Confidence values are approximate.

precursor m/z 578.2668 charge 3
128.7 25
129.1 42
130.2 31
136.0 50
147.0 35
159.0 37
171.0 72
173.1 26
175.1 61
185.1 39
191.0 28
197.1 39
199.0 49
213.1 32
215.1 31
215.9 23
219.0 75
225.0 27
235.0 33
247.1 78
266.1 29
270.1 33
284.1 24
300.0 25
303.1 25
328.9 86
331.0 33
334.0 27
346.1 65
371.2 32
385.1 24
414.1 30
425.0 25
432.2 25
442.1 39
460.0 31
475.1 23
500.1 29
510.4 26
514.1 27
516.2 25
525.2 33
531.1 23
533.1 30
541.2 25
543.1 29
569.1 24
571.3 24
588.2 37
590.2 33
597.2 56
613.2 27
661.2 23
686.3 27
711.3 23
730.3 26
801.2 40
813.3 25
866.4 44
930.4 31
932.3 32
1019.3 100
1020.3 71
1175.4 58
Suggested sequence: DMVVLGVSMDDEASHK
Conf.: 0.99
Other possibilities: none found
Modifications: none
Matched intensity: 37%
Backbone bonds with an ion: 10 of 15
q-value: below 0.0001
From protein: thioredoxin-dependent peroxiredoxin (Tery_3959, Q10XN9)
Protein positions: 63-78
Peaks accounted for: y1 = 147.0 | y2 = 284.1 | y3 = 371.2 | y4 = 442.1 | y5 = 571.3 | y7 = 801.2 | y9 = 1019.3 | y9^2 = 510.4 | y11 = 1175.4 | y11^2 = 588.2 | b2 = 247.1 | b3 = 346.1 | y2-H2O = 266.1 | b5-NH3 = 541.2 | b6-H2O = 597.2 | a2 = 219.0 | y6 or a7 = 686.3 | y8 or b9 = 932.3 | y9 M+1 = 1020.3

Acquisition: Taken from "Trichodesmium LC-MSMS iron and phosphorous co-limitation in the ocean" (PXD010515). The sample originates from Trichodesmium erythraeum IMS101. Experimental condition: strain: IMS101. The protein sample was treated with trypsin for digestion. The instrument used was Orbitrap Fusion. The fragment scans are low resolution (about ±0.5 m/z).